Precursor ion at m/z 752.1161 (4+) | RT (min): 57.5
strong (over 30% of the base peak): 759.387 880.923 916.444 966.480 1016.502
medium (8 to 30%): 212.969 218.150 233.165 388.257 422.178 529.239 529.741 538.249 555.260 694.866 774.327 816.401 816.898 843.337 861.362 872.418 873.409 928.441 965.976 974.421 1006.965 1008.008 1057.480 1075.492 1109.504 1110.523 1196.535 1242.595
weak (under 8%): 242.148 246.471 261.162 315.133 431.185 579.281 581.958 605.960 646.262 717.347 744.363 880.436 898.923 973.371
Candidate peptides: {"DDKGTEQSITVAQDEGIRPN[Deamidated]TTMEGLAK": "75%"}
Observed mass: 3004.435 Da
Interpreted peaks:
- y2, 218.150
- y4, 388.257
- y13^2, 694.866
- y14^2, 759.387
- y15^2, 816.898
- y16^2, 880.923
- y17^2, 916.444
- y18^2, 965.976
- y19^2, 1016.502
- b6, 646.262
- b7, 774.327
- b8, 861.362
- b8^2, 431.185
- b10, 1075.492
- b10^2, 538.249
- b24^3, 873.409
- y16-NH3^2, 872.418
- y19-NH3^2, 1008.008
- b8-H2O, 843.337
- b8-H2O^2, 422.178
- b10-H2O, 1057.480
- b10-H2O^2, 529.239
- b10-NH3^2, 529.741
- internal GLA, 242.148
- y18^2 M+1, 966.480

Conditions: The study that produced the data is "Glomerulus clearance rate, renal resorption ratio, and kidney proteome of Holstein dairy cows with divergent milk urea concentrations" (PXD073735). The sample derives from Bos taurus. Recorded for this sample: strain: German Holstein; material: kidney cortex and medulla; medium: total mixed ration, 15% crude protein. Digestion: trypsin. Instrument | Q Exactive HF.